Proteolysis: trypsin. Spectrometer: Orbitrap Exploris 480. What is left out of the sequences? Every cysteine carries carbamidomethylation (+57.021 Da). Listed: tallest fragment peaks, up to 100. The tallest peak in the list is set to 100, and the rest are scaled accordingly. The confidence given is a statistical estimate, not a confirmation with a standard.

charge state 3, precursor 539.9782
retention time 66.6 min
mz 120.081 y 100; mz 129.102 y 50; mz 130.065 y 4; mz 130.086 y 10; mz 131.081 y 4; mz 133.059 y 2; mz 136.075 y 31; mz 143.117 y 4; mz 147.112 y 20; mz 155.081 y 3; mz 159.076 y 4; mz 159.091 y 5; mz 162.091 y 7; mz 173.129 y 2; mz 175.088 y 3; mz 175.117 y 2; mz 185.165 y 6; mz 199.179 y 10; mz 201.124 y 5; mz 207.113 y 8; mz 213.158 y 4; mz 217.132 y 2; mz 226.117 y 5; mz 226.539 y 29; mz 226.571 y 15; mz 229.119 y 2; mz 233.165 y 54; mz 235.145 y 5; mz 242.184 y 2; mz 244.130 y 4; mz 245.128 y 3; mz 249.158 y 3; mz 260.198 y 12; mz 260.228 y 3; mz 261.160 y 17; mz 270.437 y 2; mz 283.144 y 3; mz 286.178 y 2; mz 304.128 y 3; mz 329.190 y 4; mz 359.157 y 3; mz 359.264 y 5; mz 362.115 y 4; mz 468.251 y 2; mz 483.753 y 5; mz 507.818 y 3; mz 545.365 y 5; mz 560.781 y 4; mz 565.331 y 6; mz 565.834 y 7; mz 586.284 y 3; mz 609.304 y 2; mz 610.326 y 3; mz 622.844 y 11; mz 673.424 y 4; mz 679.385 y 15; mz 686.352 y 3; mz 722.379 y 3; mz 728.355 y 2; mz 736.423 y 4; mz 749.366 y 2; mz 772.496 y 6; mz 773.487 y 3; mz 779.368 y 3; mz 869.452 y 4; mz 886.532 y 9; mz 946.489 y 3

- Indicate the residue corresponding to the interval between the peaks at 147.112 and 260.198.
  Observed 113.086, residue mass 113.084, matched to leucine or isoleucine (L/I).

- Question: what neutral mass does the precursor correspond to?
  Result 1616.913 Da; calc: (m/z − 1.00728) × 3.

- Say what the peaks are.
  y1 147.112; y2 260.198; y3 359.264; y5 545.365; y6 673.424; y7 772.496; y8 886.532; y9++ 507.818; y10++ 565.331; y11++ 622.844; y12++ 679.385; b2 261.160; y1-H2O 129.102; y1-NH3 130.086; y2-H2O 242.184; b5-H2O 586.284; a2 233.165; int. VI-CO 185.165; int. ID-CO 201.124; int. VI 213.158; int. ID 229.119; int. DK 244.130; int. SVV 286.178; int. DDK 359.157; immonium F 120.081; y10++ 13C 565.834

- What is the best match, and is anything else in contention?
    FLIDDKNVQSVVIK (confident)

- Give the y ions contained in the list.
  y1, y2, y3, y5, y6, y7, y8, y9, y10, y11 and y12.

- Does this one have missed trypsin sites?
  The chain stayed uncut after K6, which makes 1.

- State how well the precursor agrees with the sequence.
  The theoretical m/z is 539.9785, which gives an error of -0.6 ppm.